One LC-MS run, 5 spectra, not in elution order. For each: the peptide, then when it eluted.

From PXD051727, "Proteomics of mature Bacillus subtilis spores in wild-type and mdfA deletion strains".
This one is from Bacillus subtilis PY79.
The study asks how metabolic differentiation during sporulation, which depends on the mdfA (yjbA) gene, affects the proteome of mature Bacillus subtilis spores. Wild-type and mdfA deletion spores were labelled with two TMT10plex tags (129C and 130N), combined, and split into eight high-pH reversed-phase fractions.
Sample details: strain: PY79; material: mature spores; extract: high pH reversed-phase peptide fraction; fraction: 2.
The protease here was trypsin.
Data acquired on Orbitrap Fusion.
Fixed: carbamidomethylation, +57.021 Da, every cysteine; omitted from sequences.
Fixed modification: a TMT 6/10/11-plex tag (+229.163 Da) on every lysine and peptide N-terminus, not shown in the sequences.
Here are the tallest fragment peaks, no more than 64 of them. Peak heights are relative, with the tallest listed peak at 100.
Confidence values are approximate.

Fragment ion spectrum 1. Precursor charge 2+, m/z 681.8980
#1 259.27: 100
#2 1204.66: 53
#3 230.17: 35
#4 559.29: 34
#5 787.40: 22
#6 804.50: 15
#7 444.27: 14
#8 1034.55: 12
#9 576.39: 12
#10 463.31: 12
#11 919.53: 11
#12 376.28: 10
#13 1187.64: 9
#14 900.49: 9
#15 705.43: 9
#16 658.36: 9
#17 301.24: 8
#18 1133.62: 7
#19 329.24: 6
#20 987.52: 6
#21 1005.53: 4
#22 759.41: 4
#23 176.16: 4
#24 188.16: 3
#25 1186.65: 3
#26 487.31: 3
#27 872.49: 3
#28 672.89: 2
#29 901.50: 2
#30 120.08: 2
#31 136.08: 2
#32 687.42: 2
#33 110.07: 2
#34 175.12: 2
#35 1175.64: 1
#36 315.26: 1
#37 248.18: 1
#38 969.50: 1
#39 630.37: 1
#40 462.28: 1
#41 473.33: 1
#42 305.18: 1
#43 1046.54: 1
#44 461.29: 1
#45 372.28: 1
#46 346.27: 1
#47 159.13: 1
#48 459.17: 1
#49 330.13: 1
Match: VDDVELSK - 99%
Fragment ions:
#1 259.27: 100 unassigned
#2 1204.66: 53 unassigned
#3 230.17: 35 cleaved tag
#4 559.29: 34 b3
#5 787.40: 22 b5
#6 804.50: 15 y5
#7 444.27: 14 b2
#8 1034.55: 12 y7
#9 576.39: 12 y3
#10 463.31: 12 y2
#11 919.53: 11 y6
#12 376.28: 10 y1
#13 1187.64: 9 unassigned
#14 900.49: 9 b6
#15 705.43: 9 y4
#16 658.36: 9 b4
#17 301.24: 8 a1
#18 1133.62: 7 unassigned
#19 329.24: 6 b1
#20 987.52: 6 b7
#21 1005.53: 4 unassigned
#22 759.41: 4 a5
#23 176.16: 4 unassigned
#24 188.16: 3 unassigned
#25 1186.65: 3 unassigned
#26 487.31: 3 unassigned
#27 872.49: 3 a6
#28 672.89: 2 p-H2O++
#29 901.50: 2 unassigned
#30 120.08: 2 unassigned
#31 136.08: 2 unassigned
#32 687.42: 2 y4-H2O
#33 110.07: 2 unassigned
#34 175.12: 2 unassigned
#35 1175.64: 1 unassigned
#36 315.26: 1 unassigned
#37 248.18: 1 unassigned
#38 969.50: 1 b7-H2O
#39 630.37: 1 a4
#40 462.28: 1 unassigned
#41 473.33: 1 unassigned
#42 305.18: 1 unassigned
#43 1046.54: 1 unassigned
#44 461.29: 1 unassigned
#45 372.28: 1 unassigned
#46 346.27: 1 unassigned
#47 159.13: 1 unassigned
#48 459.17: 1 internal-DDVE
#49 330.13: 1 internal-DDV
Elution time: 49.3 minutes

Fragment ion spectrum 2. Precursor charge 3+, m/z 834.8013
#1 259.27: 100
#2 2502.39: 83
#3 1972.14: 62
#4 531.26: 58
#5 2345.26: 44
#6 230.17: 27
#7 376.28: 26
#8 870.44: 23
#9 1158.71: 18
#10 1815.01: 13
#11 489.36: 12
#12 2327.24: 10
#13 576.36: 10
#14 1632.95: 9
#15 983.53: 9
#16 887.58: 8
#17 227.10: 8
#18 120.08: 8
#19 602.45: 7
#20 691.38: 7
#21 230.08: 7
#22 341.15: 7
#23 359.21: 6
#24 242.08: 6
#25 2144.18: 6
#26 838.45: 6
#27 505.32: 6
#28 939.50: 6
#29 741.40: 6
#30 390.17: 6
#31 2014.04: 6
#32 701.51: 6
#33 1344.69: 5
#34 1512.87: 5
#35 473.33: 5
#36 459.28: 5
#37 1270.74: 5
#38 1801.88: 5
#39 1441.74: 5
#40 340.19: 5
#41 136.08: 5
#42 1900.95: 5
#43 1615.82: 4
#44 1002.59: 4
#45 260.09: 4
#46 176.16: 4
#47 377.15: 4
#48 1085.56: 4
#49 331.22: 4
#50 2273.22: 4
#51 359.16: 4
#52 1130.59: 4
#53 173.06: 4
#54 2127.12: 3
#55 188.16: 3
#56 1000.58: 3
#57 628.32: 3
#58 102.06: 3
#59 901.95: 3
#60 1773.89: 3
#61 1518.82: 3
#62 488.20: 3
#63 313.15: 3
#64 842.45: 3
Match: EGDPLEIFVDRDGEVILK - 99%
Fragment ions:
#1 259.27: 100 unassigned
#2 2502.39: 83 p
#3 1972.14: 62 y15
#4 531.26: 58 b3
#5 2345.26: 44 unassigned
#6 230.17: 27 cleaved tag
#7 376.28: 26 y1
#8 870.44: 23 b6
#9 1158.71: 18 y8
#10 1815.01: 13 unassigned
#11 489.36: 12 y2
#12 2327.24: 10 unassigned
#13 576.36: 10 unassigned
#14 1632.95: 9 y12
#15 983.53: 9 b7
#16 887.58: 8 y6
#17 227.10: 8 unassigned
#18 120.08: 8 imm(F)
#19 602.45: 7 y3
#20 691.38: 7 unassigned
#21 230.08: 7 unassigned
#22 341.15: 7 unassigned
#23 359.21: 6 b1
#24 242.08: 6 unassigned
#25 2144.18: 6 y17
#26 838.45: 6 unassigned
#27 505.32: 6 unassigned
#28 939.50: 6 unassigned
#29 741.40: 6 b5
#30 390.17: 6 unassigned
#31 2014.04: 6 b16
#32 701.51: 6 y4
#33 1344.69: 5 b10
#34 1512.87: 5 unassigned
#35 473.33: 5 unassigned
#36 459.28: 5 unassigned
#37 1270.74: 5 unassigned
#38 1801.88: 5 b14
#39 1441.74: 5 unassigned
#40 340.19: 5 internal-PLE
#41 136.08: 5 unassigned
#42 1900.95: 5 b15
#43 1615.82: 4 b12
#44 1002.59: 4 unassigned
#45 260.09: 4 unassigned
#46 176.16: 4 unassigned
#47 377.15: 4 unassigned
#48 1085.56: 4 unassigned
#49 331.22: 4 a1
#50 2273.22: 4 unassigned
#51 359.16: 4 unassigned
#52 1130.59: 4 b8
#53 173.06: 4 internal-GD
#54 2127.12: 3 b17
#55 188.16: 3 unassigned
#56 1000.58: 3 unassigned
#57 628.32: 3 b4
#58 102.06: 3 imm(E)
#59 901.95: 3 unassigned
#60 1773.89: 3 a14
#61 1518.82: 3 unassigned
#62 488.20: 3 unassigned
#63 313.15: 3 unassigned
#64 842.45: 3 a6
Elution time: 96.7 minutes

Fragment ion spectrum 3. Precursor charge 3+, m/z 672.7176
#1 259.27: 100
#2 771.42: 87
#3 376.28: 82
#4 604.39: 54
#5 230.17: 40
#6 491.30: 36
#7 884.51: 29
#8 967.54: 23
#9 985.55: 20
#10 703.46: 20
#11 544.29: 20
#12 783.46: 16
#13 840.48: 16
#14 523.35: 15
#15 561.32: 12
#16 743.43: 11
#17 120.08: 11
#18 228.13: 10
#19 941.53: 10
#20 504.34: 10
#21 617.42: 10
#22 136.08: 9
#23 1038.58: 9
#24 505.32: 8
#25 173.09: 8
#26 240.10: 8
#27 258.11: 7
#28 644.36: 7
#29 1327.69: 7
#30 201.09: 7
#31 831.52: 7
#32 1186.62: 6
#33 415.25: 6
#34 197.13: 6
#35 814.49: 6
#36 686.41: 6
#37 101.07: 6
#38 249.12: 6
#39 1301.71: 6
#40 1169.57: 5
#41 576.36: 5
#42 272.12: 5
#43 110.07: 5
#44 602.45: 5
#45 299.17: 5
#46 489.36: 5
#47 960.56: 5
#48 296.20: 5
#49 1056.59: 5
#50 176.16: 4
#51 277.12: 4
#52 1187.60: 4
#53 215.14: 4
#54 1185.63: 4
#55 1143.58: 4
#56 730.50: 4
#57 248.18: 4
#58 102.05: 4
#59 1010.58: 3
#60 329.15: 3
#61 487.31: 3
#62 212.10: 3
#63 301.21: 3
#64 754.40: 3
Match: ANEQVLTAEQVIDK - 99%
Fragment ions:
#1 259.27: 100 unassigned
#2 771.42: 87 b5
#3 376.28: 82 y1
#4 604.39: 54 y3
#5 230.17: 40 cleaved tag
#6 491.30: 36 y2
#7 884.51: 29 b6
#8 967.54: 23 b7-H2O
#9 985.55: 20 b7
#10 703.46: 20 y4
#11 544.29: 20 b3
#12 783.46: 16 unassigned
#13 840.48: 16 unassigned
#14 523.35: 15 unassigned
#15 561.32: 12 unassigned
#16 743.43: 11 a5
#17 120.08: 11 unassigned
#18 228.13: 10 internal-QV
#19 941.53: 10 unassigned
#20 504.34: 10 unassigned
#21 617.42: 10 unassigned
#22 136.08: 9 unassigned
#23 1038.58: 9 b8-H2O
#24 505.32: 8 unassigned
#25 173.09: 8 internal-TA
#26 240.10: 8 internal-EQ-H2O
#27 258.11: 7 internal-EQ
#28 644.36: 7 unassigned
#29 1327.69: 7 unassigned
#30 201.09: 7 internal-AE
#31 831.52: 7 y5
#32 1186.62: 6 unassigned
#33 415.25: 6 b2
#34 197.13: 6 internal-LT-H2O
#35 814.49: 6 y5-NH3
#36 686.41: 6 unassigned
#37 101.07: 6 imm(Q)
#38 249.12: 6 unassigned
#39 1301.71: 6 unassigned
#40 1169.57: 5 unassigned
#41 576.36: 5 unassigned
#42 272.12: 5 unassigned
#43 110.07: 5 unassigned
#44 602.45: 5 unassigned
#45 299.17: 5 unassigned
#46 489.36: 5 unassigned
#47 960.56: 5 y6
#48 296.20: 5 unassigned
#49 1056.59: 5 b8
#50 176.16: 4 unassigned
#51 277.12: 4 unassigned
#52 1187.60: 4 unassigned
#53 215.14: 4 internal-LT
#54 1185.63: 4 b9
#55 1143.58: 4 unassigned
#56 730.50: 4 unassigned
#57 248.18: 4 unassigned
#58 102.05: 4 imm(E)
#59 1010.58: 3 unassigned
#60 329.15: 3 internal-AEQ
#61 487.31: 3 unassigned
#62 212.10: 3 unassigned
#63 301.21: 3 b1
#64 754.40: 3 b5-NH3
Elution time: 66.0 minutes

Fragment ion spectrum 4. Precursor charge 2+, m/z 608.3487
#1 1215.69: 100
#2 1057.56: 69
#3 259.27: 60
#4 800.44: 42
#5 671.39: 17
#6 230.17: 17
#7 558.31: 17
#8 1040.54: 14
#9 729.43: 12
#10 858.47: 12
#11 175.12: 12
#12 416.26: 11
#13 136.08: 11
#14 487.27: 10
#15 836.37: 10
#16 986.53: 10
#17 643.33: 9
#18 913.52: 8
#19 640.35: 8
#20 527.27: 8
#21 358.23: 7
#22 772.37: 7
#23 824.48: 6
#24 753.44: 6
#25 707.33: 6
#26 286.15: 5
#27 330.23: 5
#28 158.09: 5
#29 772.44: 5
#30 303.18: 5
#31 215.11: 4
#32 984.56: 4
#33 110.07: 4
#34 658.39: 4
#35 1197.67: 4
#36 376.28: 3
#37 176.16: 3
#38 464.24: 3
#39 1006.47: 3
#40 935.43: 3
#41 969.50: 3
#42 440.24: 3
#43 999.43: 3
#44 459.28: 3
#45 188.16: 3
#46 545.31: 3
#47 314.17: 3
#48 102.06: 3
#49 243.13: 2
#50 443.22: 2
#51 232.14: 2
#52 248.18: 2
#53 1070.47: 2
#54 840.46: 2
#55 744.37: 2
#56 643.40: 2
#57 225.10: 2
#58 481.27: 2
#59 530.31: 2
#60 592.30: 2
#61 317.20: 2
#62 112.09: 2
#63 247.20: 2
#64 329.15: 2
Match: QEALEIAGR - 99%
Fragment ions:
#1 1215.69: 100 p
#2 1057.56: 69 unassigned
#3 259.27: 60 unassigned
#4 800.44: 42 b5
#5 671.39: 17 b4
#6 230.17: 17 cleaved tag
#7 558.31: 17 b3
#8 1040.54: 14 unassigned
#9 729.43: 12 y7
#10 858.47: 12 y8
#11 175.12: 12 y1
#12 416.26: 11 y4
#13 136.08: 11 unassigned
#14 487.27: 10 b2
#15 836.37: 10 unassigned
#16 986.53: 10 unassigned
#17 643.33: 9 unassigned
#18 913.52: 8 b6
#19 640.35: 8 unassigned
#20 527.27: 8 unassigned
#21 358.23: 7 b1
#22 772.37: 7 unassigned
#23 824.48: 6 unassigned
#24 753.44: 6 unassigned
#25 707.33: 6 unassigned
#26 286.15: 5 y3-NH3
#27 330.23: 5 a1
#28 158.09: 5 y1-NH3
#29 772.44: 5 a5
#30 303.18: 5 y3
#31 215.11: 4 y2-NH3
#32 984.56: 4 b7
#33 110.07: 4 unassigned
#34 658.39: 4 y6
#35 1197.67: 4 unassigned
#36 376.28: 3 unassigned
#37 176.16: 3 unassigned
#38 464.24: 3 unassigned
#39 1006.47: 3 unassigned
#40 935.43: 3 unassigned
#41 969.50: 3 unassigned
#42 440.24: 3 unassigned
#43 999.43: 3 unassigned
#44 459.28: 3 a2
#45 188.16: 3 unassigned
#46 545.31: 3 y5
#47 314.17: 3 internal-EAL
#48 102.06: 3 imm(E)
#49 243.13: 2 unassigned
#50 443.22: 2 internal-EALE
#51 232.14: 2 y2
#52 248.18: 2 unassigned
#53 1070.47: 2 unassigned
#54 840.46: 2 y8-H2O
#55 744.37: 2 unassigned
#56 643.40: 2 a4
#57 225.10: 2 unassigned
#58 481.27: 2 unassigned
#59 530.31: 2 a3
#60 592.30: 2 unassigned
#61 317.20: 2 unassigned
#62 112.09: 2 imm(R-NH3)
#63 247.20: 2 unassigned
#64 329.15: 2 unassigned
Elution time: 39.5 minutes

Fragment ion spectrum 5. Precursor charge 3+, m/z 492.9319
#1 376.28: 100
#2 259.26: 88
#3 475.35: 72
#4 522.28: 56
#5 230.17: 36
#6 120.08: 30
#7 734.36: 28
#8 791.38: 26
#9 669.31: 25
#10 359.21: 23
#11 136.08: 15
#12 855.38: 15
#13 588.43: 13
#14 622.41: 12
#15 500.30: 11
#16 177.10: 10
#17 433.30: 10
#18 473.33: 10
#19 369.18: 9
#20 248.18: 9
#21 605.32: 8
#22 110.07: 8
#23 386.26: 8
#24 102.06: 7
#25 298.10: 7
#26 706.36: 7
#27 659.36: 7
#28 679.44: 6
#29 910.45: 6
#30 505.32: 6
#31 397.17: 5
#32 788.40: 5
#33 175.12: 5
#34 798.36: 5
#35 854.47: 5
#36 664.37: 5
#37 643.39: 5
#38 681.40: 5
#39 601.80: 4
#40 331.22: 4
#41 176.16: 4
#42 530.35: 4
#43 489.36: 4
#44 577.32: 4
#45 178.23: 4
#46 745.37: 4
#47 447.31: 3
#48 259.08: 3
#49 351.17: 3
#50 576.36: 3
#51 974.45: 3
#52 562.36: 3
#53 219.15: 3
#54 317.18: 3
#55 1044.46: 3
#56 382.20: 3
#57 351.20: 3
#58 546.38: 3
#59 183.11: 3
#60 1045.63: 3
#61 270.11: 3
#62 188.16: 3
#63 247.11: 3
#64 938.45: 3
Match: EYM[+15.9949]EGFVK - 99%
Fragment ions:
#1 376.28: 100 y1
#2 259.26: 88 unassigned
#3 475.35: 72 y2
#4 522.28: 56 b2
#5 230.17: 36 cleaved tag
#6 120.08: 30 imm(F)
#7 734.36: 28 b4-CH4SO
#8 791.38: 26 b5-CH4SO
#9 669.31: 25 b3
#10 359.21: 23 b1
#11 136.08: 15 imm(Y)
#12 855.38: 15 b5
#13 588.43: 13 unassigned
#14 622.41: 12 y3
#15 500.30: 11 unassigned
#16 177.10: 10 unassigned
#17 433.30: 10 unassigned
#18 473.33: 10 unassigned
#19 369.18: 9 unassigned
#20 248.18: 9 unassigned
#21 605.32: 8 b3-CH4SO
#22 110.07: 8 unassigned
#23 386.26: 8 unassigned
#24 102.06: 7 imm(E)
#25 298.10: 7 unassigned
#26 706.36: 7 unassigned
#27 659.36: 7 unassigned
#28 679.44: 6 y4
#29 910.45: 6 unassigned
#30 505.32: 6 unassigned
#31 397.17: 5 unassigned
#32 788.40: 5 unassigned
#33 175.12: 5 unassigned
#34 798.36: 5 b4
#35 854.47: 5 unassigned
#36 664.37: 5 unassigned
#37 643.39: 5 unassigned
#38 681.40: 5 unassigned
#39 601.80: 4 unassigned
#40 331.22: 4 a1
#41 176.16: 4 unassigned
#42 530.35: 4 unassigned
#43 489.36: 4 unassigned
#44 577.32: 4 unassigned
#45 178.23: 4 unassigned
#46 745.37: 4 unassigned
#47 447.31: 3 unassigned
#48 259.08: 3 unassigned
#49 351.17: 3 unassigned
#50 576.36: 3 unassigned
#51 974.45: 3 unassigned
#52 562.36: 3 unassigned
#53 219.15: 3 unassigned
#54 317.18: 3 unassigned
#55 1044.46: 3 unassigned
#56 382.20: 3 unassigned
#57 351.20: 3 unassigned
#58 546.38: 3 unassigned
#59 183.11: 3 unassigned
#60 1045.63: 3 unassigned
#61 270.11: 3 unassigned
#62 188.16: 3 unassigned
#63 247.11: 3 unassigned
#64 938.45: 3 b6-CH4SO
Elution time: 47.2 minutes